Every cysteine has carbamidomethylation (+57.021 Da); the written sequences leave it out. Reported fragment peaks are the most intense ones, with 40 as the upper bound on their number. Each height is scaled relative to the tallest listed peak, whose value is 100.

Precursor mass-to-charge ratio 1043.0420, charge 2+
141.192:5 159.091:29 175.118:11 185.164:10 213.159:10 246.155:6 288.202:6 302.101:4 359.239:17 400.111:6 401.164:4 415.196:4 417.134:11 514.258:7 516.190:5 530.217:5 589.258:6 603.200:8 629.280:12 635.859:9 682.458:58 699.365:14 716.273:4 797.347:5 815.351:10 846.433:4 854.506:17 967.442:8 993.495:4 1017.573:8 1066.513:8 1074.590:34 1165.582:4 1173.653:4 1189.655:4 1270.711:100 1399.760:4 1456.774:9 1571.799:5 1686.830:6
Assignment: VLWDDGEPVGYGDPLIAIR
ID confidence: fairly high
Molecular formula: C96H145N23O29; Matched intensity: 75%; Species: Marchantia polymorpha; Observed mass: 2084.069 Da; Stretches of unproven order: G12-D13, P14-I16
Explained peaks:
141.192 5 n/a
159.091 29 immonium W
175.118 11 y1
185.164 10 a2
213.159 10 b2
246.155 6 n/a
288.202 6 y2
302.101 4 n/a
359.239 17 y3
400.111 6 n/a
401.164 4 n/a
415.196 4 LWD internal
417.134 11 n/a
514.258 7 n/a
516.190 5 n/a
530.217 5 n/a
589.258 6 PVGYGD internal
603.200 8 n/a
629.280 12 n/a
635.859 9 y12++
682.458 58 y6
699.365 14 n/a
716.273 4 n/a
797.347 5 b7-H2O
815.351 10 b7
846.433 4 n/a
854.506 17 y8
967.442 8 n/a
993.495 4 y18++
1017.573 8 y9
1066.513 8 n/a
1074.590 34 y10
1165.582 4 n/a
1173.653 4 y11
1189.655 4 n/a
1270.711 100 y12
1399.760 4 y13
1456.774 9 y14
1571.799 5 y15
1686.830 6 y16

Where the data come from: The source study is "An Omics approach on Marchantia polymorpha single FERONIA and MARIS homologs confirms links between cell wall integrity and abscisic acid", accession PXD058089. Sample species: Marchantia polymorpha. Conditions of this sample: run type: fraction series; material: thallus with rhizoids; pooled conditions: Tak-1, Tak-2, Mpfer-1, Mpmri-1; extract: strong cation exchange fractionation; fraction: SCX fraction 7. Digestion was done with trypsin. MS2 spectra: HCD, acquired on Q Exactive Plus.